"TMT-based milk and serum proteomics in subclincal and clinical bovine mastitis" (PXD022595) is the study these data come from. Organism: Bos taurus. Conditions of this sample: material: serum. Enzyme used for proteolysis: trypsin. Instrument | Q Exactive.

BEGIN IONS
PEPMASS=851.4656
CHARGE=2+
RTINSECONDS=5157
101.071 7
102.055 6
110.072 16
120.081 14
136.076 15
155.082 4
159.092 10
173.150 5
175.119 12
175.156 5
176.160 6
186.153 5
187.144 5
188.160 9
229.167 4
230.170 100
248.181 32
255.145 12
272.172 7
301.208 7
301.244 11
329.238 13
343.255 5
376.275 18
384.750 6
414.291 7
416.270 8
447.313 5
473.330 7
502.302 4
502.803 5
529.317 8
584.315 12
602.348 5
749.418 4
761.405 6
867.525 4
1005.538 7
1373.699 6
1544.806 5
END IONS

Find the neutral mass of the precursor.
Using (m/z − 1.00728) × 2, the mass is 1700.917 Da.

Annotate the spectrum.
101.071 imm. Q
120.081 imm. F
159.092 imm. W
175.119 y1+
230.170 intact tag
255.145 y2-NH3+
272.172 y2+
301.244 a1+
329.238 b1+
416.270 b2+
584.315 y6+
602.348 b3+
749.418 b4+
1005.538 b6+
1373.699 y12+

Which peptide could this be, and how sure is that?
(tmt)-VSWFQQIPGSAPR
Conf.: near certain, 99%

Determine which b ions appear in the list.
b1, b2, b3, b4 and b6.

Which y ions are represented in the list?
y1, y2, y6 and y12.